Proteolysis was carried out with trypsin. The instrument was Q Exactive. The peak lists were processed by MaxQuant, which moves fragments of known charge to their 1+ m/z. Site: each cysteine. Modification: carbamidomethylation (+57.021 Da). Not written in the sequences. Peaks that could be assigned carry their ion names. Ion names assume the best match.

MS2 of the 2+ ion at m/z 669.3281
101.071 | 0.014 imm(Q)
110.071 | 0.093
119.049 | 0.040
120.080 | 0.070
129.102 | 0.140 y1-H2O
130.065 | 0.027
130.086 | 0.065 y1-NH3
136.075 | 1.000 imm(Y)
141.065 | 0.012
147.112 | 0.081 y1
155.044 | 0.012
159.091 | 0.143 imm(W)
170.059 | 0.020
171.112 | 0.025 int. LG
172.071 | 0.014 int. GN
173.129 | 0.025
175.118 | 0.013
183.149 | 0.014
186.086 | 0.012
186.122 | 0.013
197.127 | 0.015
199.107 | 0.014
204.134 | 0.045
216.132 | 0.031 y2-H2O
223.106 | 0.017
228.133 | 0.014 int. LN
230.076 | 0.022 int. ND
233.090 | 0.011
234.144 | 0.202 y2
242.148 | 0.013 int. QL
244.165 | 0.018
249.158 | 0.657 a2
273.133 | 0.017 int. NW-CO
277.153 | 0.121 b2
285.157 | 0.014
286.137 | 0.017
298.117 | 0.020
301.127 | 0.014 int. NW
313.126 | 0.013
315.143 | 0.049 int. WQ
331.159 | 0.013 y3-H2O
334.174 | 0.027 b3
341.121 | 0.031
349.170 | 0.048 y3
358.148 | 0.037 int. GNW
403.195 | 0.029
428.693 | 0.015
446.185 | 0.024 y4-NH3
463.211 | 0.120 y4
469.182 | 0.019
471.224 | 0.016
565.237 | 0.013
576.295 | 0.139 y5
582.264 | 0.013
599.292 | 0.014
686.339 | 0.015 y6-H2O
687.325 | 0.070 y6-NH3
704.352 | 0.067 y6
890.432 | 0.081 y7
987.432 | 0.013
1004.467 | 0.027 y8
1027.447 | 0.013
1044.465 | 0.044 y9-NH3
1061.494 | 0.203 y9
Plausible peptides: {"YLGNWQLNDSK": "99%"}
Mods: none
Chemical formula: C60H88N16O19
Mass error: +0.4 ppm
Precursor neutral mass: 1336.642 Da
Order taken from the database: Y1-L2